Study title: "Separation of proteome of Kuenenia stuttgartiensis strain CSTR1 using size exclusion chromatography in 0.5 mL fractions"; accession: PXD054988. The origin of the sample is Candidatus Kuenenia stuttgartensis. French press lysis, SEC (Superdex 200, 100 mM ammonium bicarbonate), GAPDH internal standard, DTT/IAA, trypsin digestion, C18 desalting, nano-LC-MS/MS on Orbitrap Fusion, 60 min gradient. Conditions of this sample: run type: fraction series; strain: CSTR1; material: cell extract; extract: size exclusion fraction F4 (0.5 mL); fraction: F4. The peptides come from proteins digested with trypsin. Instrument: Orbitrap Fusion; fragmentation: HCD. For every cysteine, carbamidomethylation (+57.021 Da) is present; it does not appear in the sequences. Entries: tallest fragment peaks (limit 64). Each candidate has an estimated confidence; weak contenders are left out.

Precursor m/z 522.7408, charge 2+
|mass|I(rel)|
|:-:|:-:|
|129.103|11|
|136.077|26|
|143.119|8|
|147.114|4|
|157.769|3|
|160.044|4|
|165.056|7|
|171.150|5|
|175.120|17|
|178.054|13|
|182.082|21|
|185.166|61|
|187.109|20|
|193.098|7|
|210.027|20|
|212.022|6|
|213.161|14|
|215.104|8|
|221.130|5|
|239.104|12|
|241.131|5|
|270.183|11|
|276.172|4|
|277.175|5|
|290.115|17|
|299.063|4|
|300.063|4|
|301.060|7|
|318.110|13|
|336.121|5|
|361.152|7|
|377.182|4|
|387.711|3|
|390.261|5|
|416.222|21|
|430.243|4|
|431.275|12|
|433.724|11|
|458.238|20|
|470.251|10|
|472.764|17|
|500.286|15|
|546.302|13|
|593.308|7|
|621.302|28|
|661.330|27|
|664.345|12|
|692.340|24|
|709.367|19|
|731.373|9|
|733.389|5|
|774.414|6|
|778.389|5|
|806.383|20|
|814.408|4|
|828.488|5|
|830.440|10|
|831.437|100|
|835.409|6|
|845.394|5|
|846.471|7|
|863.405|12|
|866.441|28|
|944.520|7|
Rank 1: TRAEYANGY
Conf.: firm, 99%
Lower-ranked matches: none close
Modified residues: none | Chemical formula: C45H65N13O16 | Calculated monoisotopic mass: 1043.4672 Da | Intensity explained: 25% | Bonds covered: 5 of 8 | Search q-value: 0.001 | Order taken from the database: T1-E4
Peak identities:
182.082  y1
239.104  y2
458.238  b4
621.302  b5
692.340  b6
806.383  b7
863.405  b8
336.121  y3-NH3
241.131  b2-NH3
845.394  b8-H2O
430.243  a4
593.308  a5
664.345  a6
778.389  a7
835.409  a8
136.077  Y immonium